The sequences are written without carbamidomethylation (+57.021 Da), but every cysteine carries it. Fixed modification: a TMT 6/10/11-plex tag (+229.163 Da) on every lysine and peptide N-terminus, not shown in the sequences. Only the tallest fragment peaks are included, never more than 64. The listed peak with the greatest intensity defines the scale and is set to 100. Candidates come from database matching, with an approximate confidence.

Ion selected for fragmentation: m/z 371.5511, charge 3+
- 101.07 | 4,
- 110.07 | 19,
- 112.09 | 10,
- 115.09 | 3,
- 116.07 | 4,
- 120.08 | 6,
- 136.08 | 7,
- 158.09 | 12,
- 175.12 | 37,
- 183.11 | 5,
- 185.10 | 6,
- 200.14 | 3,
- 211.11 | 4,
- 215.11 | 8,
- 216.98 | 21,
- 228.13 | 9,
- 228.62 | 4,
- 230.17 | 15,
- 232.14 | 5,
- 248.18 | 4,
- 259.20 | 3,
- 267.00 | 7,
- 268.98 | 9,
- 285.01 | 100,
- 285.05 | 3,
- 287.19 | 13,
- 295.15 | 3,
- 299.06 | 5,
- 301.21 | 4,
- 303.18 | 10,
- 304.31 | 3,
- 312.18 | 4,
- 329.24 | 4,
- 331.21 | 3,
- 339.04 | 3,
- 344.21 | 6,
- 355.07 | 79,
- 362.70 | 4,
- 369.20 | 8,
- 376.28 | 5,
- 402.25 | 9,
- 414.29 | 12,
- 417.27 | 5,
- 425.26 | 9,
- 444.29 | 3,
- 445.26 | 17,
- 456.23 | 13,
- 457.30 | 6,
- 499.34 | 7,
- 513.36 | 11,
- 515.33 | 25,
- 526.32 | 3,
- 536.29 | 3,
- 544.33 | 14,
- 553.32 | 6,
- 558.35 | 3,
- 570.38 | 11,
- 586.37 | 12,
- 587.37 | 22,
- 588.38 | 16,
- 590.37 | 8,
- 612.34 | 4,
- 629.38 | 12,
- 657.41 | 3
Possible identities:
#1 GLGSLSHGR (confidence 0.99)
Chemical formula: C44[13C]4H82N15[15N]O14
Precursor error: +1.2 ppm
Matched intensity: 26%
Bond coverage: 7 of 8
Neutral mass: 1111.631 Da
Ions assigned: 175.12 is y1, 232.14 is y2, 369.20 is y3, 185.10 is y3++, 456.23 is y4, 228.62 is y4++, 287.19 is b1, 457.30 is b3, 544.33 is b4, 657.41 is b5, 158.09 is y1-NH3, 215.11 is y2-NH3, 526.32 is b4-H2O, 259.20 is a1, 110.07 is imm(H), 112.09 is imm(R-NH3), 230.17 is tag ion

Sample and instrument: The material is from Rattus norvegicus. Conditions of this sample: material: adenohypophysis; multiplexed conditions: negative control and GnRH (gonadorelin) treated. Peptides were generated by digestion with trypsin. The measurements used Q Exactive HF as the mass spectrometer and HCD for fragmentation.